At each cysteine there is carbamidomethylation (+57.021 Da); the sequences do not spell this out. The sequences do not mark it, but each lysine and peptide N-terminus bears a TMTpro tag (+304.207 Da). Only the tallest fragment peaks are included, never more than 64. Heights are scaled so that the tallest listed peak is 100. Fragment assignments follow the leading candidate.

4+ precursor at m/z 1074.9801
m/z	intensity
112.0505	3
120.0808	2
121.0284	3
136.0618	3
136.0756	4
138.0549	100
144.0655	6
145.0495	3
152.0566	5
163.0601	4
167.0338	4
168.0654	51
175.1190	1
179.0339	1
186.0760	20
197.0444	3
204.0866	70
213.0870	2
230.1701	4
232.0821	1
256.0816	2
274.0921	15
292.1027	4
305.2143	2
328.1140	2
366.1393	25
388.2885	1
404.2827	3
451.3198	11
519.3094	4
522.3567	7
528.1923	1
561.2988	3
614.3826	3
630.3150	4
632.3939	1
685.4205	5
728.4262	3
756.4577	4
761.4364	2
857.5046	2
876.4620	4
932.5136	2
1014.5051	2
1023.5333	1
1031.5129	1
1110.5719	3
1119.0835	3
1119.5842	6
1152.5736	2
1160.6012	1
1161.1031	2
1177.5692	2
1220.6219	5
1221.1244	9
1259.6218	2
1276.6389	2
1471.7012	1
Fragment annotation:
451.3198 → y(1)
522.3567 → y(2)
685.4205 → y(3)
756.4577 → y(4)
857.5046 → y(5)
404.2827 → b(1)
519.3094 → b(2)
632.3939 → b(3)
761.4364 → b(4)
876.4620 → b(5)
1023.5333 → b(6)
1152.5736 → b(7)
614.3826 → b(3)-H2O
138.0549 → HexNAc fragment
144.0655 → HexNAc fragment
168.0654 → HexNAc-2H2O
186.0760 → HexNAc-H2O
204.0866 → HexNAc
274.0921 → NeuAc-H2O
292.1027 → NeuAc
366.1393 → HexHexNAc
528.1923 → Hex2HexNAc
1119.0835 → Y0++
1220.6219 → Y1++
120.0808 → imm(F)
136.0756 → imm(Y)
305.2143 → whole tag
1119.5842 → Y0++ isotope
1221.1244 → Y1++ isotope
Peptide call: VDLEDFENNTAYAK, glycosylated (about 2060 Da of glycan, composition uncertain) (90%)
Neutral mass: 4295.891 Da

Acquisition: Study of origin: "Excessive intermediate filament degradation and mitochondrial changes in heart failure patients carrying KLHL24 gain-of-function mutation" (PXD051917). Sample origin: Homo sapiens. The digestion used trypsin. Run on Orbitrap Exploris 480, fragmented with HCD.